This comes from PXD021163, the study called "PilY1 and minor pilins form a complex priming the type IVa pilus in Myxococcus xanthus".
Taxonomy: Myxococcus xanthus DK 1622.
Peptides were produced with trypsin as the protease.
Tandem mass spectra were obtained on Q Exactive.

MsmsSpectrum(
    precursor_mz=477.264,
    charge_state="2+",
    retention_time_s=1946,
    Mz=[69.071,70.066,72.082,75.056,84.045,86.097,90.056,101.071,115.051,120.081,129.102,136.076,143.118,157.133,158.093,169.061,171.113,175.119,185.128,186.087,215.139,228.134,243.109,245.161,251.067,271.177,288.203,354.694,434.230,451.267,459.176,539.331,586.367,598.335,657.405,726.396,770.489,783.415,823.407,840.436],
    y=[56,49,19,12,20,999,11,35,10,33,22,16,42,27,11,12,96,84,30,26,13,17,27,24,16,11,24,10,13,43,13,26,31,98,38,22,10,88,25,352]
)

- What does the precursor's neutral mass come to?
  Using (m/z − 1.00728) × 2, the mass is 952.513 Da.

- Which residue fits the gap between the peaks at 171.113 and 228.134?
  gap=57.021; residue=glycine (G); residue mass=57.021

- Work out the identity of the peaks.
  m/z 175.12: y1 +R
m/z 288.20: y2 +L
m/z 451.27: y3 +Y
m/z 598.34: y4 +F
m/z 726.40: y5 +Q
m/z 783.42: y6 +G
m/z 840.44: y7 +G
m/z 171.11: b2 +IG
m/z 228.13: b3 +G
m/z 158.09: y1-NH3
m/z 271.18: y2-NH3
m/z 823.41: y7-NH3
m/z 143.12: a2
m/z 115.05: int GG
m/z 186.09: int GQ
m/z 243.11: int GGQ
m/z 84.05: immonium Q-NH3
m/z 86.10: immonium L/I
m/z 101.07: immonium Q
m/z 120.08: immonium F
m/z 136.08: immonium Y

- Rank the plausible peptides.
  IGGQFYLR
Est. probability: 99%
Other possibilities: none close

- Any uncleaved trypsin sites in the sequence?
  It has none.